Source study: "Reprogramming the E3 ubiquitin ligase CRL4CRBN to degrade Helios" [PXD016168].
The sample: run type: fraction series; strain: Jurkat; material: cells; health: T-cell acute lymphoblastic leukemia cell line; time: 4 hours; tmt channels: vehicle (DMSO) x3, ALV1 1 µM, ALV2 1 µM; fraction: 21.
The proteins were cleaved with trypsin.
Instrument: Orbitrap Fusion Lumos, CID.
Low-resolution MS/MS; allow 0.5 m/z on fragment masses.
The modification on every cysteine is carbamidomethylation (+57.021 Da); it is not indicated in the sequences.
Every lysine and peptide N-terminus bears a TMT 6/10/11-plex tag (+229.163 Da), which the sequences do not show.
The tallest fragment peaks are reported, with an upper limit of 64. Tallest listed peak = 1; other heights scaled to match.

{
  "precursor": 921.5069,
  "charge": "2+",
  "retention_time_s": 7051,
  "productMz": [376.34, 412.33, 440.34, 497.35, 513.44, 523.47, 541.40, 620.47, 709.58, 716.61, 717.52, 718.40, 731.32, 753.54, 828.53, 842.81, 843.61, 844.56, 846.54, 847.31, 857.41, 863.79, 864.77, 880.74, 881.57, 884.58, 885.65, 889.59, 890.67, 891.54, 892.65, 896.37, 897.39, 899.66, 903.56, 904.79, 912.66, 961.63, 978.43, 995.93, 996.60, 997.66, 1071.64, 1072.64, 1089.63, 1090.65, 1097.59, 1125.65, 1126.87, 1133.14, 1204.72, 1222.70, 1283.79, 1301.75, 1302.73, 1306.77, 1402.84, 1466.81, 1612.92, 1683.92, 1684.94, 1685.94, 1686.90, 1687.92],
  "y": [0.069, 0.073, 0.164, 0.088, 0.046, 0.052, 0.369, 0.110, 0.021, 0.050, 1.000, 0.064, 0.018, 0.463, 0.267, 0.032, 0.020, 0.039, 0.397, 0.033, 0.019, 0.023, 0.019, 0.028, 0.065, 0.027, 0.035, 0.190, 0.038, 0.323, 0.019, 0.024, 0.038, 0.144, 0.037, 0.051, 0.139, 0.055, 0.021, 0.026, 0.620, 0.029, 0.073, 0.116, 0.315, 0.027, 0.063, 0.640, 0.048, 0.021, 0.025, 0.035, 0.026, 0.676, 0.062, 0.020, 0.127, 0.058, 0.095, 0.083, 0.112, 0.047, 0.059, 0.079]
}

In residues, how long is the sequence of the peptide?
Peptide length = 12 residues.

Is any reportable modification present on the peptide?
No.

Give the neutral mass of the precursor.
In daltons, 1840.999, from (m/z − 1.00728) × 2.

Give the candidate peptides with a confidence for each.
PLTPDQDEPPFK
Confidence: confident, 99%

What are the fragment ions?
376.34 [y1+], 717.52 [y4+], 846.54 [y5+], 961.63 [y6+], 1089.63 [y7+], 1301.75 [y9+], 1402.84 [y10+], 440.34 [b2+], 541.40 [b3+], 753.54 [b5+], 881.57 [b6+], 996.60 [b7+], 1125.65 [b8+], 1222.70 [b9+], 1466.81 [b11+], 828.53 [y5-H2O+], 1071.64 [y7-H2O+], 1072.64 [y7-NH3+], 1283.79 [y9-H2O+], 412.33 [a2+], 513.44 [a3+], 1097.59 [a8+], 620.47 [y3+ or b4-H2O+], 912.66 [precursor-H2O++], 718.40 [y4+ iso1], 997.66 [b7+ iso1], 1090.65 [y7+ iso1]

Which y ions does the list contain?
y1, y4, y5, y6, y7, y9 and y10.

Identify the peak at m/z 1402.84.
The annotation at m/z 1402.84 is y10+, which stands for the last 10 residues (TPDQDEPPFK), charge 1+.

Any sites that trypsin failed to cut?
No.